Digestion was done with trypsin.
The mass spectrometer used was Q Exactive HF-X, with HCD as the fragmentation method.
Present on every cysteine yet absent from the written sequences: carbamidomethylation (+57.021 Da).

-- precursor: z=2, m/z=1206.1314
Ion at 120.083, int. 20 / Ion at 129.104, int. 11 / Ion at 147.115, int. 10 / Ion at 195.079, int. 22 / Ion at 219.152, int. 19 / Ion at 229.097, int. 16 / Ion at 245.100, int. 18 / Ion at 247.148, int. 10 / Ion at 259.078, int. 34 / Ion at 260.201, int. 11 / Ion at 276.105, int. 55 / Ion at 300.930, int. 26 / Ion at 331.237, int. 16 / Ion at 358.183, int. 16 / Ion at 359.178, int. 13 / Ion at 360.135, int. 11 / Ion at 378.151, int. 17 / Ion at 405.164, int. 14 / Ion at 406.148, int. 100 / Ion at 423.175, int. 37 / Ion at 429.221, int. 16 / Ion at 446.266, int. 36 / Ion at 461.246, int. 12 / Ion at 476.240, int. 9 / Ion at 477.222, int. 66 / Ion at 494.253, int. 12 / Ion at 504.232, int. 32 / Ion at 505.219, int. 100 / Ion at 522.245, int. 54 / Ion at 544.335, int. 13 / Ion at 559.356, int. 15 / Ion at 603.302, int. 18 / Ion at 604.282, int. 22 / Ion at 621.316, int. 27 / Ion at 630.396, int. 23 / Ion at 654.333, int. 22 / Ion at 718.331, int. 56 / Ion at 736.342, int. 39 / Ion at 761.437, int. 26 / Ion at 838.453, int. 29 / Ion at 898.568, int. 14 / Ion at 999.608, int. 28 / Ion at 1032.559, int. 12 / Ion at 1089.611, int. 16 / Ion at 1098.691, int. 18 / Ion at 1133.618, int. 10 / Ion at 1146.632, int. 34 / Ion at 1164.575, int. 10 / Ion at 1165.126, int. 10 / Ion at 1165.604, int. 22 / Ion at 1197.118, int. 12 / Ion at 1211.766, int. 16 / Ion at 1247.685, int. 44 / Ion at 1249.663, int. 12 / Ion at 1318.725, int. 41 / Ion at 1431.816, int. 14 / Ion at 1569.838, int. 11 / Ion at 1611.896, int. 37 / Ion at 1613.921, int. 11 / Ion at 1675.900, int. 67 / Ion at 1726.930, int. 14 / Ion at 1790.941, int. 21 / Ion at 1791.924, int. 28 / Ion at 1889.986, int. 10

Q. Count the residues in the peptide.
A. Residues: 23.

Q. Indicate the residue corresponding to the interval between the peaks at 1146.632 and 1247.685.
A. The interval measures 101.053 and matches threonine (T), residue mass 101.048.

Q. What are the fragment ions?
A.
120.083: Imm-F
129.104: y1-H2O
147.115: y1
219.152: internal-FV-CO
245.100: internal-PM(ox)
247.148: internal-FV
259.078: b2-NH3
260.201: y2
276.105: b2
331.237: y3
358.183: internal-PM(ox)L
359.178: b3-CH4SO
405.164: b3-H2O
406.148: b3-NH3
423.175: b3
429.221: internal-PM(ox)LA
446.266: y4
461.246: internal-FVVD
494.253: a4
504.232: b4-H2O
505.219: b4-NH3
522.245: b4
559.356: y5
603.302: b5-H2O
604.282: b5-NH3
621.316: b5
630.396: y6
718.331: b6-H2O
736.342: b6
761.437: y7
838.453: y17 2+
1089.611: y11
1146.632: y12
1197.118: parent-H2O 2+
1247.685: y13
1318.725: y14
1431.816: y15
1611.896: y17-CH4SO
1675.900: y17
1726.930: y18-CH4SO
1790.941: y18
1889.986: y19

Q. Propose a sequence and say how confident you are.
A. QM(ox)FVVDPM(ox)LATGGSAIMAIDALK [0.90]